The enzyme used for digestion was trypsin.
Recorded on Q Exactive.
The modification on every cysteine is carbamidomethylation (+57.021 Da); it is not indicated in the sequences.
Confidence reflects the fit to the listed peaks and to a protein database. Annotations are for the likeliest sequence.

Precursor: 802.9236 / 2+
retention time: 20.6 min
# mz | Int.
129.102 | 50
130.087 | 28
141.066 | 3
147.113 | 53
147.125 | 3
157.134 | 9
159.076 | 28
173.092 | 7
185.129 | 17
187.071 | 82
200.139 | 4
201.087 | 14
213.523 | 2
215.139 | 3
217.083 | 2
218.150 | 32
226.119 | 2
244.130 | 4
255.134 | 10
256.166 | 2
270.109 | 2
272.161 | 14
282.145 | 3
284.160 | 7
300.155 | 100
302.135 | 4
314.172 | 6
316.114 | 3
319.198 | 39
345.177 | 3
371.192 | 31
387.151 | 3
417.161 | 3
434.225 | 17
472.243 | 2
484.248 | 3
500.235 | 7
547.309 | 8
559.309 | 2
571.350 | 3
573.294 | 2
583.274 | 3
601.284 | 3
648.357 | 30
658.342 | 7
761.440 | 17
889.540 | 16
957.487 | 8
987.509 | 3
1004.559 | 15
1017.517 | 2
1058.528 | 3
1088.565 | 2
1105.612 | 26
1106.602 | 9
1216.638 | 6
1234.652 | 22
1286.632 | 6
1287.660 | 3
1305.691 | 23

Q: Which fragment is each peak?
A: {"y1-H2O": 129.102, "y1-NH3": 130.087, "y1": 147.113, "AL-CO internal": 157.134, "a2": 159.076, "TA internal": 173.092, "AL internal": 185.129, "b2": 187.071, "y2-H2O": 200.139, "AE internal": 201.087, "IT internal": 215.139, "TD internal": 217.083, "y2": 218.150, "DK internal": 244.130, "ALA internal": 256.166, "a3": 272.161, "b3-H2O": 282.145, "b3": 300.155, "AET internal": 302.135, "LAE internal": 314.172, "y3": 319.198, "TDK internal": 345.177, "b4": 371.192, "AETD internal": 417.161, "y4": 434.225, "a5": 472.243, "b5": 500.235, "y5": 547.309, "b6-H2O": 583.274, "b6": 601.284, "y6": 648.357, "y7": 761.440, "y8": 889.540, "b9": 957.487, "y9": 1004.559, "b10": 1058.528, "y10": 1105.612, "y11-H2O": 1216.638, "y11": 1234.652, "y12": 1305.691}

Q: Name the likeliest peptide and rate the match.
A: DALAETDKITLDTAK
Probability correct: 99%
Also possible: nothing close

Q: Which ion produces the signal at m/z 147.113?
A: You are looking at y1 at m/z 147.113, which corresponds to the last residue (K), charge 1+.

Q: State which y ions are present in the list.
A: y1, y2, y3, y4, y5, y6, y7, y8, y9, y10, y11 and y12.